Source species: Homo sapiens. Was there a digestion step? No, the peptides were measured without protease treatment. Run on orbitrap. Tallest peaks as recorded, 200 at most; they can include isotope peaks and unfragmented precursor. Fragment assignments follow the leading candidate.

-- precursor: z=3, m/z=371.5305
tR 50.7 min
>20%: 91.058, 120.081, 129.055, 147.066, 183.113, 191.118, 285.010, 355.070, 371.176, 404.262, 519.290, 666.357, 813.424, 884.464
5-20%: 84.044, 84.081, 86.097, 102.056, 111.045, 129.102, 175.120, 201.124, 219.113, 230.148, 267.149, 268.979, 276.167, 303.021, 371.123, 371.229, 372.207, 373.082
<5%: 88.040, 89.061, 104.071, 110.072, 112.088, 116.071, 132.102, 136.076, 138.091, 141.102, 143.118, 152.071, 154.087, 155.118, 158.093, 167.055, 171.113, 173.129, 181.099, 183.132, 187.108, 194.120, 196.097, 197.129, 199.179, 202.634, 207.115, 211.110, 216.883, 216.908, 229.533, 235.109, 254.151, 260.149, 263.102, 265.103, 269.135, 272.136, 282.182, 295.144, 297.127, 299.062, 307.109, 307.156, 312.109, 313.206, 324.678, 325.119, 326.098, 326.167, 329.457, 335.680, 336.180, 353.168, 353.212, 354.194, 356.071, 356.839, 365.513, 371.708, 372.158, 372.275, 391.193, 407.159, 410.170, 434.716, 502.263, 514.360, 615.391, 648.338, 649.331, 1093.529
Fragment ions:
  84.044 immonium E-H2O
  84.081 immonium K-NH3
  88.040 immonium D
  102.056 a1
  112.088 immonium R-NH3
  120.081 immonium F
  143.118 internal VA-CO
  158.093 y1-NH3
  171.113 internal VA
  175.120 y1
  191.118 internal AF-CO
  194.120 y3-NH3(2+)
  201.124 a2
  202.634 y3(2+)
  211.110 b2-H2O
  219.113 internal AF
  235.109 internal FD-CO
  260.149 y4(2+)
  263.102 internal FD
  267.149 internal FF-CO
  276.167 y2
  295.144 internal FF
  324.678 y5-H2O(2+)
  404.262 y3
  410.170 internal FFD
  502.263 y4-NH3
  519.290 y4
  649.331 y5-NH3
  666.357 y5
  813.424 y6
  884.464 y7
Best hit: EVAFFDKTR (99%)
PTMs: none
Molecular formula: C51H77N13O15
Calculated monoisotopic mass: 1111.5662 Da
Bonds covered: 7 of 8
Taxon: Homo sapiens
Neutral mass: 1111.570 Da
Residues whose order the peaks leave open: E1-V2